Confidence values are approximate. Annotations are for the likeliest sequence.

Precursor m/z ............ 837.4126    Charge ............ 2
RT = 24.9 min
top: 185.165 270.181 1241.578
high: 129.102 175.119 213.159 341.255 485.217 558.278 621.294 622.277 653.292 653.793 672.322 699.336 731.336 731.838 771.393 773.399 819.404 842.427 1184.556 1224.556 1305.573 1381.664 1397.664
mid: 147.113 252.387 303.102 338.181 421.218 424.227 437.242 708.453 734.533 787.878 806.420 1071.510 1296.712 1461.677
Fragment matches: 175.119 y1, 185.165 a2, 213.159 b2, 270.181 b3, 338.181 y2, 421.218 y3-CH4SO, 485.217 y3, 558.278 y4-CH4SO, 621.294 y13-CH4SO++, 622.277 y4, 653.292 y13++, 653.793 y13++ isotope, 672.322 y5-CH4SO, 699.336 y15-CH4SO++, 731.336 y15++, 731.838 y15++ isotope, 771.393 y6-CH4SO, 787.878 y16++, 842.427 y7-CH4SO, 1184.556 y12-CH4SO, 1241.578 y13-CH4SO, 1305.573 y13, 1397.664 y15-CH4SO
Top hit: VIGVGGGGGNAVNHM(+15.99)YR [very high, 99%]
Modified residues: oxidation on M15 | Calculated mass: 1672.8104 Da | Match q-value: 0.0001 | Protein: Cell division protein FtsZ (ftsZ, A0A1P8JI24) | Location: 24-40 | Species: Prevotella intermedia | Measured neutral mass: 1672.811 Da

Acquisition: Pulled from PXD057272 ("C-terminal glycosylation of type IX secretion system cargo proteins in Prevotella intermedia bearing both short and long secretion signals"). The biological source of the sample is Prevotella intermedia ATCC 25611 = DSM 20706. Sample conditions: strain: ATCC 25611; medium: brain-heart infusion and tryptic soy broth with hemin, vitamin K and cysteine; time: 24 h growth. Digestion protease: trypsin. The spectra were recorded on Orbitrap Fusion Lumos.